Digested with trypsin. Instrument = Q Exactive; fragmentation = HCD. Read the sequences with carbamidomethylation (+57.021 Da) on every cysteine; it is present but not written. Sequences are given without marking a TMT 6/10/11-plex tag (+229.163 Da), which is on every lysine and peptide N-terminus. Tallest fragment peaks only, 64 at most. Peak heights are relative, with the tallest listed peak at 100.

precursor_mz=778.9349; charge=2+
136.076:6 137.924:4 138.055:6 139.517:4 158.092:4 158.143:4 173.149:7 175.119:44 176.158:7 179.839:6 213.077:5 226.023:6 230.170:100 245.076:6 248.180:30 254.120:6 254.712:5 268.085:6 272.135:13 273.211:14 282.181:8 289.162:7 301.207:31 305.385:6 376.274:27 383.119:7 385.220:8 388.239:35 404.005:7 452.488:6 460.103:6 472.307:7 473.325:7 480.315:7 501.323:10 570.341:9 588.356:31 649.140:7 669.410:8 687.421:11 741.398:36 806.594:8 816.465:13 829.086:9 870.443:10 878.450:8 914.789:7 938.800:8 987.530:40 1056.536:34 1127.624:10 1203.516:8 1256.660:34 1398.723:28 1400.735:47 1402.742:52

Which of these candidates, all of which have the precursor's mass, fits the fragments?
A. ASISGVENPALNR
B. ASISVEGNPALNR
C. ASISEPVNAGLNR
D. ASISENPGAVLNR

Choice B (ASISVEGNPALNR).

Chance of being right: 99%
Peak labels: y1 at 175.119, y2 at 289.162, y5 at 570.341, y7 at 741.398, y8 at 870.443, y10 at 1056.536, y12 at 1256.660, b1 at 301.207, b2 at 388.239, b3 at 501.323, b4 at 588.356, b5 at 687.421, b6 at 816.465, b8 at 987.530, y1-17 at 158.092, y2-17 at 272.135, y3-17 at 385.220, b5-18 at 669.410, a1 at 273.211, a3 at 473.325, int. PAL at 282.181, tag ion at 230.170